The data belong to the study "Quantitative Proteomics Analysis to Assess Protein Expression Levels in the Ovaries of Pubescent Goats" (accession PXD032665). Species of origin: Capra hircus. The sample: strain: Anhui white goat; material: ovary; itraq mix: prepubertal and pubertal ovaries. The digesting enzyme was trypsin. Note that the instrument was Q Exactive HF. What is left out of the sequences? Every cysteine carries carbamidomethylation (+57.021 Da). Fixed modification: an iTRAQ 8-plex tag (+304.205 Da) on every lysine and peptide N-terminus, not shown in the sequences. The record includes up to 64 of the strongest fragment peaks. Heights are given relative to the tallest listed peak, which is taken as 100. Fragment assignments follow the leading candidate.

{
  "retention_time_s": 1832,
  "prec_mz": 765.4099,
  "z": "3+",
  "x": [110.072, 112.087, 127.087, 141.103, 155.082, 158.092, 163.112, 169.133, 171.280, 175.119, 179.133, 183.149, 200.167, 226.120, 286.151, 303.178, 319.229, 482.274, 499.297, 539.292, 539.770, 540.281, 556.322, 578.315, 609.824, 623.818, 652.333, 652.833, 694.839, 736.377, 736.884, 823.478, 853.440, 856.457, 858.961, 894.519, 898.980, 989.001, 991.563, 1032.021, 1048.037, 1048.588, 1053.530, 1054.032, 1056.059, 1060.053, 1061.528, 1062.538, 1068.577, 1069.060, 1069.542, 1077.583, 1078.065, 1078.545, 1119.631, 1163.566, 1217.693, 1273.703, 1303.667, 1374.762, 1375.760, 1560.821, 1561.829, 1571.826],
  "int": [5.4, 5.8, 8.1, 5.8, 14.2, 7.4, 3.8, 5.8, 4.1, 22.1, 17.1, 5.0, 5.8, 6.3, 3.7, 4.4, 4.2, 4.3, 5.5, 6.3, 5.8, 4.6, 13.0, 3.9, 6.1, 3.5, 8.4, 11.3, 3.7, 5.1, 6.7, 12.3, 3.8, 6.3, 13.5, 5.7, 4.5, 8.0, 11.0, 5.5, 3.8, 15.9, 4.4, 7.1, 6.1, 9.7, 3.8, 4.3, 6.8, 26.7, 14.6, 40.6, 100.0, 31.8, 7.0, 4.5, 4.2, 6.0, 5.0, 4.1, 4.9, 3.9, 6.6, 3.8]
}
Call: unknown
Measured neutral mass: 2293.208 Da